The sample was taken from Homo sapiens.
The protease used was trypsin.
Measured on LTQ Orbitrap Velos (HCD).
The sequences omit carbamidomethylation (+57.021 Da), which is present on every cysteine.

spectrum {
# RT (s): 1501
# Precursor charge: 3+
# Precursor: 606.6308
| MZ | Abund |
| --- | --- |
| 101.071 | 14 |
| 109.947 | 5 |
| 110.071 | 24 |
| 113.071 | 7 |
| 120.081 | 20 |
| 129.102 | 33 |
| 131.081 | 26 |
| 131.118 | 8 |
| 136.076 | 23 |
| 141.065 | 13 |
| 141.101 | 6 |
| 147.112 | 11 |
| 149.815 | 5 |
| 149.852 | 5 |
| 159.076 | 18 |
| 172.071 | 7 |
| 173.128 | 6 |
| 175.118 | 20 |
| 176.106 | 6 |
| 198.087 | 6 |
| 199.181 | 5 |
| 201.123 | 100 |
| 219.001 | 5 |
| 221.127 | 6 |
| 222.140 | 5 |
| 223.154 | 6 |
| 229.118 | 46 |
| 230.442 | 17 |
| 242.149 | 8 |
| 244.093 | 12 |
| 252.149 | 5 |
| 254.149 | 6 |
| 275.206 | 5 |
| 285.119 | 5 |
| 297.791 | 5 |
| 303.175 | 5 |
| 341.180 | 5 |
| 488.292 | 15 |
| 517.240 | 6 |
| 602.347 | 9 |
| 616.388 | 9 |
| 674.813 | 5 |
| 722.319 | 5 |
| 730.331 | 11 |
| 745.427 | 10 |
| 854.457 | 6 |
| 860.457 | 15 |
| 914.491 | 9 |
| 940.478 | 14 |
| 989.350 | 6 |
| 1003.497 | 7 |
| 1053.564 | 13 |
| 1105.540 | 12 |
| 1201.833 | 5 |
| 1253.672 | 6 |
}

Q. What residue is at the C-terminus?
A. R (arginine).

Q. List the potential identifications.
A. DLIQDQNMDEKGKQR [0.99]

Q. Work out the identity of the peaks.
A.
mz,ion
175.118,y(1)
303.175,y(2)
488.292,y(4)
616.388,y(5)
745.427,y(6)
860.457,y(7)
1105.540,y(9)
674.813,y(11)²⁺
229.118,b(2)
730.331,y(12)-NH3²⁺
201.123,a(2)
101.071,imm Q

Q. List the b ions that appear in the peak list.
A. b2.

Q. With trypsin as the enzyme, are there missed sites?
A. The number of missed sites is 2: after K11 and K13.